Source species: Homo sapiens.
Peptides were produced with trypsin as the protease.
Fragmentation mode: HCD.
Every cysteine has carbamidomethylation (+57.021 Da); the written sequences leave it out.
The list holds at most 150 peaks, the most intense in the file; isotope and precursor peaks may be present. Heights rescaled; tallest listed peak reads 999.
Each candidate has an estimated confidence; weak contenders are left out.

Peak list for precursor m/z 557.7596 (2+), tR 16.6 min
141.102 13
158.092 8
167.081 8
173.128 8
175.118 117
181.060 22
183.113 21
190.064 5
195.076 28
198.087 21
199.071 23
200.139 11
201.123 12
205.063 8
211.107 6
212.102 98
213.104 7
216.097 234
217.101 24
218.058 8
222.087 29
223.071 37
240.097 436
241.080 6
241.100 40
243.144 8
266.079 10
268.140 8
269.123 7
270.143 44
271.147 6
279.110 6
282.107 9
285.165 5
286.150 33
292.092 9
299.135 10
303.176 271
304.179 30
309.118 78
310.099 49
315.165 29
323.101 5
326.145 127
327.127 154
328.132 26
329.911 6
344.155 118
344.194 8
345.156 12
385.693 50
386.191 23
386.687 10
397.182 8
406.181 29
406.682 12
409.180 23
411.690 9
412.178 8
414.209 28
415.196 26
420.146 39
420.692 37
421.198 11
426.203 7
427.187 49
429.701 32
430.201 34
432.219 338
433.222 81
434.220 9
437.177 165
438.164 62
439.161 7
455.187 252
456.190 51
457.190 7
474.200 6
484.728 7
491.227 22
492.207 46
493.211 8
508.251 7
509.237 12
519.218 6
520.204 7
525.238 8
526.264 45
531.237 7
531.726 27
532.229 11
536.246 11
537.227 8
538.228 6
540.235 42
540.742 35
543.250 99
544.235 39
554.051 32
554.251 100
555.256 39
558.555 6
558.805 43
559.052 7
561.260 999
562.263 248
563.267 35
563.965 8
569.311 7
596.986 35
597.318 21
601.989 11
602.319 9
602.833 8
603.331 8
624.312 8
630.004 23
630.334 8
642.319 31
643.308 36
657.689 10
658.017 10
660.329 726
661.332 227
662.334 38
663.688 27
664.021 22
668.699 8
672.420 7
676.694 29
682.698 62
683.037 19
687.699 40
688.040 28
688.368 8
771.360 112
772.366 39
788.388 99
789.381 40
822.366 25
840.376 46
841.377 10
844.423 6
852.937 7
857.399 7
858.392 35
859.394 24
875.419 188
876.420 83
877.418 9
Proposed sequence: [-17.0265]-QQSQVEEQR
Estimated confidence: 0.99
Mods: cyclisation to pyroglutamate on the N-terminus
Chemical formula: C44H71N15O19
Intensity explained: 82%
Bonds covered: 7 of 8
Protein: GRIP and coiled-coil domain-containing protein 1 (GCC1, Q96CN9)
Measured neutral mass: 1113.505 Da
Ions assigned: y1 175.118; y2 303.176; y3 432.219; y4 561.260; y5 660.329; y6 788.388; y7 875.419; b2 240.097; b3 327.127; b4 455.187; b5 554.251; y1-NH3 158.092; y2-H2O 285.165; y2-NH3 286.150; y3-H2O 414.209; y3-NH3 415.196; y4-H2O 543.250; y4-NH3 544.235; y5-H2O 642.319; y5-NH3 643.308; y6-NH3 771.360; y6-H2O(2+) 385.693; y7-H2O 857.399; y7-NH3 858.392; y7-NH3(2+) 429.701; b2-H2O 222.087; b2-NH3 223.071; b3-H2O 309.118; b3-NH3 310.099; b4-H2O 437.177; b4-NH3 438.164; b5-H2O 536.246; b5-NH3 537.227; a2 212.102; a3 299.135; a5 526.264; int. QS-H2O 198.087; int. QS 216.097; int. SQV 315.165; int. QSQ-H2O 326.145; int. QSQ 344.155; a2+i 213.104; int. QS+i 217.101; b2+i 241.100; y2+i 304.179; b3+i 328.132; int. QSQ+i 345.156; y6-H2O(2+)+i 386.191; y7-NH3(2+)+i 430.201; y3+i 433.222; b4+i 456.190; b4+2i 457.190; b5+i 555.256; y4+i 562.263; y4+2i 563.267; y5+i 661.332; y5+2i 662.334; y6-NH3+i 772.366; y7-NH3+i 859.394; y7+i 876.420; y7+2i 877.418